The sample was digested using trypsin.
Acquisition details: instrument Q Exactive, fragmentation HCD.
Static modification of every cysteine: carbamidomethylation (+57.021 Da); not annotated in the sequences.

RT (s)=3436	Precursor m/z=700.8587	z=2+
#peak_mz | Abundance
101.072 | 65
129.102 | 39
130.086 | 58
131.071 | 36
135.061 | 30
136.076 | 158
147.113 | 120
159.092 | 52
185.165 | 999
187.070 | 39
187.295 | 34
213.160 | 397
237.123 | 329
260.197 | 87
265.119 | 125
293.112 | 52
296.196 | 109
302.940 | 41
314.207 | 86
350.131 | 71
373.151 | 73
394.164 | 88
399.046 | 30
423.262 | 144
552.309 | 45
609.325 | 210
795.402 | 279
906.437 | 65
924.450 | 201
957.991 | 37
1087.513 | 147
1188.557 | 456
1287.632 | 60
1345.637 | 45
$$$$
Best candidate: IVTYEWGEYIK, 0.99
PTMs: none
Elemental formula: C68H97N13O19
Matched intensity: 92%
Cleavages seen: 10 of 10
Precursor neutral mass: 1399.703 Da
Order taken from the database: none
Annotated peaks: a2 185.165; y9 1188.557; b2 213.160; internal TY-CO 237.123; y6 795.402; y5 609.325; y7 924.450; Y immonium 136.076; y8 1087.513; y3 423.262; internal TY 265.119; y1 147.113; b3-H2O 296.196; internal TYE 394.164; y2 260.197; b3 314.207; internal EWG 373.151; y7-H2O 906.437; y10 1287.632; y1-NH3 130.086; internal YE 293.112; W immonium 159.092; y4 552.309; y1-H2O 129.102; internal GE 187.070